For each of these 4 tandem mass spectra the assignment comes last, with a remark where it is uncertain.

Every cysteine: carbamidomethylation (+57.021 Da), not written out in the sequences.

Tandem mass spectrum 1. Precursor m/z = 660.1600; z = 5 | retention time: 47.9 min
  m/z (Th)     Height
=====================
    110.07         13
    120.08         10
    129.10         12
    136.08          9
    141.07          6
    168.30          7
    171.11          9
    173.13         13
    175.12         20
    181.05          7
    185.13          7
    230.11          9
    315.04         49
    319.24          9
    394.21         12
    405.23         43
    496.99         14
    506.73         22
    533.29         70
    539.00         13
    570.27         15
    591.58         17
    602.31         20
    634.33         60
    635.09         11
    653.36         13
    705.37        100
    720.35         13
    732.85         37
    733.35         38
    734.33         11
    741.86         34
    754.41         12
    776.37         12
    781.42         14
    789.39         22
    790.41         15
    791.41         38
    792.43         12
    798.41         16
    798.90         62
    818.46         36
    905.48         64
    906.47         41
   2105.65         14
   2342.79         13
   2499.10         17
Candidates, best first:
* GTNDMKQQHVIETLIGKKQQISLATQMVR via the M+1 peak, probability 85%
Mods: none; Formula: C140H243N43O44S2; Share of listed intensity explained: 52%; Bonds covered: 9 of 28
Peaks accounted for: 110.07 [imm(H)], 141.07 [b2-H2O], 171.11 [internal IG], 175.12 [y1], 185.13 [internal LA], 230.11 [internal TQ], 405.23 [y3], 533.29 [y4], 570.27 [b10++], 634.33 [y5], 705.37 [y6], 732.85 [b13-H2O++], 733.35 [b13-NH3++], 741.86 [b13++], 789.39 [b14-H2O++], 818.46 [y7], 905.48 [y8]

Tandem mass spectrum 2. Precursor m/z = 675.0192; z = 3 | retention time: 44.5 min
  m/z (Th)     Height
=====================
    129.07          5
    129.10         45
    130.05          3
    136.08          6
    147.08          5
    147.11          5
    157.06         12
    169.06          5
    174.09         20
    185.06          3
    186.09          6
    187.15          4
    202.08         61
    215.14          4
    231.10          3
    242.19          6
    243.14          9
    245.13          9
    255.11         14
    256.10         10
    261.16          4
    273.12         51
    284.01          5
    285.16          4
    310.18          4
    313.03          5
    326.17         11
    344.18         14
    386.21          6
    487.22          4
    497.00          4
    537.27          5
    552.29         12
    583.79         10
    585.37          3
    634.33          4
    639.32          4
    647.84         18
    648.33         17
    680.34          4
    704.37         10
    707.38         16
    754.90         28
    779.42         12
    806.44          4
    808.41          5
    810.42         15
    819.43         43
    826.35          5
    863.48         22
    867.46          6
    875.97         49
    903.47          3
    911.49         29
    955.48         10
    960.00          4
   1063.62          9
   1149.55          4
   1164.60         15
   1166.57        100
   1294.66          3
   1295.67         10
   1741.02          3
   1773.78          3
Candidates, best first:
* NSALQ[Deamidated]TLKPNFQQNQYK, probability 99%
Mods: deamidation on Q5; Formula: C89H139N25O29; Precursor error: +9.2 ppm; Share of listed intensity explained: 77%; Bonds covered: 13 of 16
Peaks accounted for: 129.10 [y1-H2O], 136.08 [imm(Y)], 147.08 [y2-NH3++], 147.11 [y1], 174.09 [a2], 185.06 [b2-NH3], 187.15 [internal TL-CO], 202.08 [b2], 215.14 [internal TL], 231.10 [internal Q[Deamidated]T], 242.19 [internal LK], 243.14 [internal LQ[Deamidated]], 245.13 [a3], 255.11 [b3-H2O], 256.10 [b3-NH3], 273.12 [b3], 310.18 [y2], 326.17 [internal LQ[Deamidated]T-H2O], 344.18 [internal LQ[Deamidated]T], 386.21 [b4], 552.29 [y4], 583.79 [y9++], 639.32 [y10-NH3++], 647.84 [y10++], 680.34 [y5], 704.37 [y11++], 754.90 [y12++], 808.41 [y6], 810.42 [y13-H2O++], 819.43 [y13++], 867.46 [y14-NH3++], 875.97 [y14++], 911.49 [y15++], 955.48 [y7], 1149.55 [y9-NH3], 1166.57 [y9], 1294.66 [y10]

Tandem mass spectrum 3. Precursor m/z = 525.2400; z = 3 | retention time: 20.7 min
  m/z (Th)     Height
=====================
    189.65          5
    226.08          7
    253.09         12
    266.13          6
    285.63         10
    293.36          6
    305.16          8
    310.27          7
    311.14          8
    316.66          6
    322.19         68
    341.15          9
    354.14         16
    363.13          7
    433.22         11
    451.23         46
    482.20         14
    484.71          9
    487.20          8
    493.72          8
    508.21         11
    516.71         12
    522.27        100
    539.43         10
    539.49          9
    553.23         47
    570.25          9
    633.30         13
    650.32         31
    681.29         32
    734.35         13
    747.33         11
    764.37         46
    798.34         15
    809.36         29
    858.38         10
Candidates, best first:
* SEHQAQQNQAEFR via the M+1 peak, probability 75%
* SEHQAQQ[Deamidated]NQAEFR, probability 15%
The 1 Da shift has two readings: isotope or deamidation.
Peaks accounted for (best match): 266.13 [internal HQ], 305.16 [y2-NH3], 316.66 [y5-H2O++], 322.19 [y2], 341.15 [b6++], 354.14 [b3], 433.22 [y3-H2O], 451.23 [y3], 482.20 [b4], 522.27 [y4], 553.23 [b5], 633.30 [y5-NH3], 650.32 [y5], 681.29 [b6], 734.35 [y12-H2O++], 747.33 [y6-NH3], 764.37 [y6], 809.36 [b7]

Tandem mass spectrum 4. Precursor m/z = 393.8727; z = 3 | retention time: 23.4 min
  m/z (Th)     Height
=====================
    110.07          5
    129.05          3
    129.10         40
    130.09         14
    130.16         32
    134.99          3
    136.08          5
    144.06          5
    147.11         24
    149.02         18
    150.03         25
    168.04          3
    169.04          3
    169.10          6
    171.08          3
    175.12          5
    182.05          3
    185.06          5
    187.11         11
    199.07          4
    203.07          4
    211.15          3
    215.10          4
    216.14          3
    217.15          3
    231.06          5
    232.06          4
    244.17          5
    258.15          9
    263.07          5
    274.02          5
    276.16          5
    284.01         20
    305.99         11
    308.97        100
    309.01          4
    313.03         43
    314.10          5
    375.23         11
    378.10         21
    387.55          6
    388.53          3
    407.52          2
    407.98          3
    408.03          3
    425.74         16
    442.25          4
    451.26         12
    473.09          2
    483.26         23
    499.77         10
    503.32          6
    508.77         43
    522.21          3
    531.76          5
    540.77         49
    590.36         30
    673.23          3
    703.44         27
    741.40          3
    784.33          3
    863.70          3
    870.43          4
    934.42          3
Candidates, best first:
* VDDM[Oxidation]LSKVEK, probability 99%
Mods: oxidation on M4; Formula: C49H86N12O19S; Precursor error: +9.3 ppm; Share of listed intensity explained: 47%; Bonds covered: 9 of 9
Peaks accounted for: 129.10 [y1-H2O], 130.09 [y1-NH3], 147.11 [y1], 187.11 [a2], 215.10 [b2], 258.15 [y2-H2O], 276.16 [y2], 375.23 [y3], 378.10 [internal DDM[Oxidation]], 425.74 [y7++], 451.26 [y8-CH4SO++], 483.26 [y8++], 503.32 [y4], 508.77 [y9-CH4SO++], 531.76 [y9-H2O++], 540.77 [y9++], 590.36 [y5], 703.44 [y6]

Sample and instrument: Species sampled: Homo sapiens. The peptides come from proteins digested with trypsin. Fragmented using HCD.